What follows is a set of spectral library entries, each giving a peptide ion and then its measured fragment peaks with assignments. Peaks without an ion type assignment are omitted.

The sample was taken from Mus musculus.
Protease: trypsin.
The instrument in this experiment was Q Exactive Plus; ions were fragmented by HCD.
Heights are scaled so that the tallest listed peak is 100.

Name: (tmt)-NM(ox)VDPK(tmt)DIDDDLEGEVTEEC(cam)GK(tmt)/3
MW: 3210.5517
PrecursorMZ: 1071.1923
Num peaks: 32
230.170 75 whole tag
316.218 17 a1+
344.213 24 b1+
376.275 14 y1+
427.250 10 b2-CH4SO+
433.297 18 y2+
491.247 5 b2+
526.319 7 b3-CH4SO+
570.344 10 int(DPK(tmt))
593.328 22 y3+
637.845 14 b7++
641.345 100 b4-CH4SO+
705.343 34 b4+
722.369 19 y4+
751.900 5 b9++
752.399 8 b9++ isotope
798.456 11 int(PK(tmt)DID)
809.413 7 b10++
851.411 9 y5+
866.925 7 b11++
867.426 12 b11++ isotope
913.481 8 int(PK(tmt)DIDD)
952.460 21 y6+
987.987 5 b13++
1065.521 5 p-NH3+++
1237.593 13 y9+
1254.117 16 y18++
1254.616 44 y18++ isotope
1479.715 7 y11+
1480.719 10 y11+ isotope
1594.751 5 y12+
1595.752 7 y12+ isotope
Conf.: 99%

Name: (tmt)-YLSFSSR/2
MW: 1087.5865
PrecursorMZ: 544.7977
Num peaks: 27
112.087 12 imm R-NH3
120.081 36 imm F
136.075 13 imm Y
158.092 35 y1-NH3+
175.071 6 int(SS)
175.118 65 y1+
207.112 5 int(SF-CO)
230.169 100 whole tag
235.107 7 int(SF)
245.123 17 y2-NH3+
262.150 7 y2+
332.155 14 y3-NH3+
349.182 6 y3+
365.237 12 a1+
393.232 30 b1+
478.323 6 a2+
496.250 6 y4+
506.316 24 b2+
535.790 14 p-H2O++
575.338 13 b3-H2O+
583.282 11 y5+
593.347 35 b3+
696.364 13 y6+
712.420 7 a4+
722.406 6 b4-H2O+
740.413 11 b4+
827.447 12 b5+
Conf.: 99%

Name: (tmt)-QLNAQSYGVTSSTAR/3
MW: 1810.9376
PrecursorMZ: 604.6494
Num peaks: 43
101.071 10 imm Q
112.087 4 imm R-NH3
136.075 100 imm Y
157.097 4 int(GV)
158.092 13 y1-NH3+
171.075 8 int(TS-H2O)
175.118 28 y1+
186.086 6 int(NA)
189.086 5 int(TS)
200.102 7 int(AQ)
201.122 5 int(VT)
221.091 8 int(YG)
223.106 21 int(SY-CO)
229.128 9 y2-NH3+
230.169 19 whole tag
246.155 6 y2+
251.101 7 int(SY)
258.143 6 int(GVT)
308.122 9 int(SYG)
330.175 4 y3-NH3+
330.232 8 a1+
347.202 5 y3+
358.227 57 b1+
434.234 19 y4+
443.315 5 a2+
471.310 41 b2+
521.265 32 y5+
557.358 7 a3+
585.353 80 b3+
622.312 68 y6+
628.394 12 a4+
656.389 39 b4+
721.380 16 y7+
756.454 6 a5+
760.392 6 y8-H2O+
778.401 70 y8+
784.447 26 b5+
853.467 25 b6-H2O+
871.478 16 b6+
941.461 16 y9+
1010.481 4 y10-H2O+
1028.495 23 y10+
1091.560 9 b8+
Conf.: 99%